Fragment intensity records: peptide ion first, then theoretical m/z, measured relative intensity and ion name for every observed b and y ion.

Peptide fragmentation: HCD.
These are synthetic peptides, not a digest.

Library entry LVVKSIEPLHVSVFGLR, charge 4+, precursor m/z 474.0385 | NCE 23
1253.700 : 1 "y11"
1124.657 : 1 "y10"
979.619 : 1 "b9"
914.521 : 1 "y8"
866.535 : 1 "b8"
791.459 : 4 "y14²⁺"
777.462 : 4 "y7"
769.482 : 1 "b7"
727.412 : 26 "y13²⁺"
701.427 : 5 "b13²⁺"
683.896 : 2 "y12²⁺"
678.393 : 10 "y6"
651.893 : 6 "b12²⁺"
640.439 : 2 "b6"
627.354 : 4 "y11²⁺"
608.377 : 2 "b11²⁺"
594.021 : 45 "y16³⁺"
591.361 : 3 "y5"
562.832 : 38 "y10²⁺"
560.998 : 100 "y15³⁺"
558.842 : 5 "b10²⁺"
527.975 : 12 "y14³⁺"
527.355 : 1 "b5"
514.306 : 1 "y9²⁺"
492.293 : 10 "y4"
457.764 : 6 "y8²⁺"
440.323 : 1 "b4"
434.931 : 2 "b12³⁺"
433.771 : 1 "b8²⁺"
405.920 : 1 "b11³⁺"
389.235 : 1 "y7²⁺"
385.245 : 4 "b7²⁺"
375.557 : 3 "y10³⁺"
372.897 : 1 "b10³⁺"
345.224 : 13 "y3"
320.723 : 1 "b6²⁺"
312.228 : 1 "b3"
296.184 : 1 "y5²⁺"
288.203 : 1 "y2"
246.650 : 5 "y4²⁺"
213.160 : 18 "b2"
175.119 : 1 "y1"
173.116 : 1 "y3²⁺"

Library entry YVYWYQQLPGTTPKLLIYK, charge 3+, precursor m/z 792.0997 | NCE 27
1230.746 : 100 "y11"
1133.693 : 13 "y10"
1056.580 : 62 "y17²⁺"
975.048 : 41 "y16²⁺"
882.009 : 92 "y15²⁺"
874.576 : 13 "y7"
800.477 : 30 "y14²⁺"
672.419 : 24 "y12²⁺"
615.876 : 53 "y11²⁺"
612.282 : 16 "b4"
567.350 : 11 "y10²⁺"
426.202 : 38 "b3"
423.260 : 9 "y3"
310.176 : 14 "y2"
263.139 : 85 "b2"
147.113 : 22 "y1"

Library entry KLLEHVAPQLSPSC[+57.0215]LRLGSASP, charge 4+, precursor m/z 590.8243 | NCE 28
1216.705 : 7 "b11"
1129.673 : 5 "b10"
1079.594 : 5 "b20²⁺"
1016.589 : 5 "b9"
791.477 : 26 "b7"
749.076 : 8 "b21³⁺"
720.065 : 6 "b20³⁺"
696.386 : 8 "b19³⁺"
687.378 : 4 "y7"
667.375 : 4 "b18³⁺"
657.382 : 3 "b12²⁺"
621.372 : 5 "b5"
608.856 : 47 "b11²⁺"
572.793 : 4 "y11²⁺"
565.340 : 29 "b10²⁺"
508.798 : 36 "b9²⁺"
484.313 : 4 "b4"
396.242 : 8 "b7²⁺"
242.186 : 3 "b2"
203.103 : 16 "y2"
116.071 : 100 "y1"

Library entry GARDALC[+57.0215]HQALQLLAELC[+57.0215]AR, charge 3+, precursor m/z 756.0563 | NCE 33
1257.698 : 23 "y11"
1186.661 : 22 "y10"
1073.577 : 45 "y9"
945.519 : 47 "y8"
881.405 : 22 "b8"
874.449 : 33 "b16²⁺"
832.435 : 50 "y7"
774.409 : 12 "b14²⁺"
744.346 : 21 "b7"
719.350 : 44 "y6"
717.867 : 40 "b13²⁺"
661.325 : 69 "b12²⁺"
648.313 : 13 "y5"
597.296 : 43 "b11²⁺"
584.315 : 10 "b6"
540.754 : 100 "b10²⁺"
519.271 : 20 "y4"
505.235 : 95 "b9²⁺"
441.206 : 18 "b8²⁺"
406.187 : 11 "y3"
175.119 : 24 "y1"

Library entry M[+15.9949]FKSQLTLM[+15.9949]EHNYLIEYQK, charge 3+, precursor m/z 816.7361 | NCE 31
1336.653 : 22 "y10"
1207.611 : 29 "y9"
1077.549 : 38 "y17²⁺"
1070.552 : 60 "y8"
1013.501 : 94 "y16²⁺"
1005.987 : 87 "b16²⁺"
956.509 : 48 "y7"
941.466 : 51 "b15²⁺"
884.923 : 75 "b14²⁺"
852.428 : 29 "b7"
849.414 : 39 "y13²⁺"
828.381 : 64 "b13²⁺"
798.890 : 18 "y12²⁺"
793.445 : 40 "y6"
751.381 : 31 "b6"
746.850 : 45 "b12²⁺"
742.348 : 31 "y11²⁺"
689.828 : 28 "b11²⁺"
680.361 : 44 "y5"
668.830 : 17 "y10²⁺"
638.297 : 20 "b5"
604.309 : 40 "y9²⁺"
567.277 : 76 "y4"
510.238 : 29 "b4"
438.235 : 100 "y3"
423.206 : 39 "b3"
295.111 : 53 "b2"
275.171 : 66 "y2"
147.113 : 99 "y1"